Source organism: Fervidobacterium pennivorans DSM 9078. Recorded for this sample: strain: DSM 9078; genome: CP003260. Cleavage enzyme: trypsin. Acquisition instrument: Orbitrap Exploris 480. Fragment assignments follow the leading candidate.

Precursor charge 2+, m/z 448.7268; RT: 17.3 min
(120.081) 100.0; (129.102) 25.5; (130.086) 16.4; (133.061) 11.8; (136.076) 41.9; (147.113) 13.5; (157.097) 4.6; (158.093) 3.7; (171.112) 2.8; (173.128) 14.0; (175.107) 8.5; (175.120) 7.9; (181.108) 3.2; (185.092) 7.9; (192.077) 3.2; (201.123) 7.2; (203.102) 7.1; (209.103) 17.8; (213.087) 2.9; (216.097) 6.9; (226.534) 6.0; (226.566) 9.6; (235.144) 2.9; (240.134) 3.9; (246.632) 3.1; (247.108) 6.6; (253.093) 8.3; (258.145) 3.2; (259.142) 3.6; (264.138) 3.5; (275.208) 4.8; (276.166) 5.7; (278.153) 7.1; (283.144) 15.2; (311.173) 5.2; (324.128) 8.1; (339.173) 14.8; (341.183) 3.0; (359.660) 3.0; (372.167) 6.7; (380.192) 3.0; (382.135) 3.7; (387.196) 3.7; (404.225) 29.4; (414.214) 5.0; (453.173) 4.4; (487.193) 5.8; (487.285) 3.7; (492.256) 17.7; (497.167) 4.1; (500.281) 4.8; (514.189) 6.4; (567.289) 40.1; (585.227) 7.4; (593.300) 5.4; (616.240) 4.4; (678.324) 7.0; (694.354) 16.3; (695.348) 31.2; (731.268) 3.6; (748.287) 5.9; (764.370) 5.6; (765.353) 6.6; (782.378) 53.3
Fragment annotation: 136.08 Imm-Y, 158.09 y1-NH3, 175.11 a2, 175.12 y1, 185.09 b2-H2O, 203.10 b2, 246.63 y4^2, 339.17 y6-NH3^2, 492.26 y4, 593.30 y5, 694.35 y6
Plausible peptides:
* TTTTPYGR (95%)
PTMs: none
Formula: C38H61N11O14
Share of listed intensity explained: 19%
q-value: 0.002
Neutral mass: 895.439 Da
Order not fixed by the main ion series: P5-G7
Likely also present: ISQYGATR, 2+, precursor 448.24. Ions: 201.12 b2, 276.17 y2, 404.23 y4, 567.29 y5, 695.35 y6, 782.38 y7